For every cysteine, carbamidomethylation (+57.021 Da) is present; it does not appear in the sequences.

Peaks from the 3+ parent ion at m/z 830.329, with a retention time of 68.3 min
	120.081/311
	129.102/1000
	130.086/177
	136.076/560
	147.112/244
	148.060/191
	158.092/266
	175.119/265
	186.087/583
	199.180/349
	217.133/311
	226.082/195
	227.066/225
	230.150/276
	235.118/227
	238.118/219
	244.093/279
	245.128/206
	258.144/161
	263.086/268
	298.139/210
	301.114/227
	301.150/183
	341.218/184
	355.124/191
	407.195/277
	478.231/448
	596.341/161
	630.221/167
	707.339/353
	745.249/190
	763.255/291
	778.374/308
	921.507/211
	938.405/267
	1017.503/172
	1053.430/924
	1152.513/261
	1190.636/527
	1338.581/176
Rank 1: NADMSEDMQQDAVDCATQAMEK via the M+1 peak (prob. 90%)
Modified residues: only the fixed ones
Intensity explained: 53%
Backbone bonds with an ion: 10 of 21
Protein: Dynein light chain 2, cytoplasmic (DYNLL2, Q96FJ2)
Observed mass: 2487.965 Da (M+1 peak)
Explained peaks: y1 (147.112), y3 (407.195), y4 (478.231), y6 (707.339), y7 (778.374), y8 (938.405), y9 (1053.430), b2 (186.087), b3 (301.114), b7 (763.255), y1-H2O (129.102), y1-NH3 (130.086), y2-H2O (258.144), b6-H2O (630.221), b7-H2O (745.249), a2 (158.092), QD internal (244.093), ATQ internal (301.150)

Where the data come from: The sample material stems from Homo sapiens. The proteins had been digested by trypsin. Frag. method: HCD.